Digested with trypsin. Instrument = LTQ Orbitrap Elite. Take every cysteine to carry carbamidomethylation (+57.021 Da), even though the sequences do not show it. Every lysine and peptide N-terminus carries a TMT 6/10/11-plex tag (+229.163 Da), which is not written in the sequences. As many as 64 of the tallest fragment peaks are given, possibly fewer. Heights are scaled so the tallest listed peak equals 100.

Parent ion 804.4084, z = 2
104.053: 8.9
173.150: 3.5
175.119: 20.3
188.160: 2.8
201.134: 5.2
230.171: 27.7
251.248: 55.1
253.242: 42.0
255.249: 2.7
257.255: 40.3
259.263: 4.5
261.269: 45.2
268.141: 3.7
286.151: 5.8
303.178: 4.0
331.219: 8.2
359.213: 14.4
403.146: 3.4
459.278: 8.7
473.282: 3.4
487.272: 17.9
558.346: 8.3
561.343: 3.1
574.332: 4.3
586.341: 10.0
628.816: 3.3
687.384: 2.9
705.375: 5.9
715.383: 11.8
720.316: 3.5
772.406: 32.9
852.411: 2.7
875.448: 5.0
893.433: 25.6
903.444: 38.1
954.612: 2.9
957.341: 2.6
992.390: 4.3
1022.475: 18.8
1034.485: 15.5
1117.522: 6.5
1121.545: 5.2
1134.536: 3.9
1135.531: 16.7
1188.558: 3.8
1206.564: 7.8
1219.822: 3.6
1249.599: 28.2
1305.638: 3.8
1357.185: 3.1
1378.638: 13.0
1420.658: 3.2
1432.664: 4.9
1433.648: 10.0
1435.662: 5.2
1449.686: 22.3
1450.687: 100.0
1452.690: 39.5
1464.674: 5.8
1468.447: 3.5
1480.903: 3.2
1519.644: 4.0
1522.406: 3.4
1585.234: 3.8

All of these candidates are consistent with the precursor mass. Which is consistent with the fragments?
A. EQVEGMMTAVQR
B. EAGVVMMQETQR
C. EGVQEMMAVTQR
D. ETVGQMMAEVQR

A
For the b and y ions, the match counts are 19 for A, 9 for B, 10 for C and 7 for D.

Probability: 0.99
Ion assignments: 104.053 (imm. M) | 175.119 (y1) | 230.171 (intact tag) | 286.151 (y2-NH3) | 303.178 (y2) | 331.219 (a1) | 359.213 (b1) | 459.278 (a2) | 473.282 (y4) | 487.272 (b2) | 558.346 (a3) | 574.332 (y5) | 586.341 (b3) | 687.384 (a4) | 705.375 (y6) | 715.383 (b4) | 772.406 (b5) | 875.448 (a6) | 893.433 (y8) | 903.444 (b6) | 1022.475 (y9) | 1034.485 (b7) | 1117.522 (b8-H2O) | 1121.545 (y10) | 1135.531 (b8) | 1188.558 (b9-H2O) | 1206.564 (b9) | 1249.599 (y11) | 1305.638 (b10)